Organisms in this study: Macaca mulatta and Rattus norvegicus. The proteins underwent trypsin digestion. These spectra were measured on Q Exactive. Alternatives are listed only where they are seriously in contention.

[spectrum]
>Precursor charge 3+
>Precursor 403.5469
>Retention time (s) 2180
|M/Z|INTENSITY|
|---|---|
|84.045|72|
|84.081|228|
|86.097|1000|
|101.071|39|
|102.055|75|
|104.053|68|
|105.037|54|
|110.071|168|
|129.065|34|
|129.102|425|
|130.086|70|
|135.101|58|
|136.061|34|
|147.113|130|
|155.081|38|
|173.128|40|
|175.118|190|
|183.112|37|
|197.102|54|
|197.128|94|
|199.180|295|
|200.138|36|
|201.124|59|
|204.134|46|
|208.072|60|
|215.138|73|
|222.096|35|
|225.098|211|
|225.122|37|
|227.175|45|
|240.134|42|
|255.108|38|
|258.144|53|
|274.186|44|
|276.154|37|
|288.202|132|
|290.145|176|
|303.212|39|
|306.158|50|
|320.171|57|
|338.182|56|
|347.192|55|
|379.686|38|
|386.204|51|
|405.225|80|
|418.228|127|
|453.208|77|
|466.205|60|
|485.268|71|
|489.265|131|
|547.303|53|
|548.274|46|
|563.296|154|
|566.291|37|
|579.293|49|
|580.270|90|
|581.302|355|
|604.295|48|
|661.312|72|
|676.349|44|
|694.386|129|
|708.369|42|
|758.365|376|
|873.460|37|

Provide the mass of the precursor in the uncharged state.
1207.619 Da; that is (m/z − 1.00728) times 3.

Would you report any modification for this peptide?
No modification to report.

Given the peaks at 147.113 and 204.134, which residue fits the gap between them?
The residue mass of glycine (G) is 57.021, which matches the gap of 57.021.

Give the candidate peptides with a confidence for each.
IISHPGPSSEGK (prob. 99%)

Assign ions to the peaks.
immonium L/I = 86.10 | y1-H2O = 129.10 | y8 = 758.37 | a2 = 199.18 | immonium K-NH3 = 84.08 | immonium H = 110.07 | y1 = 147.11 | immonium E = 102.06 | immonium E-H2O = 84.05 | y7 = 661.31 | y1-NH3 = 130.09 | int ISH-H2O = 320.17 | int ISH = 338.18 | y6 = 604.30 | y11²⁺ = 548.27 | y2 = 204.13 | b2 = 227.18 | y8²⁺ = 379.69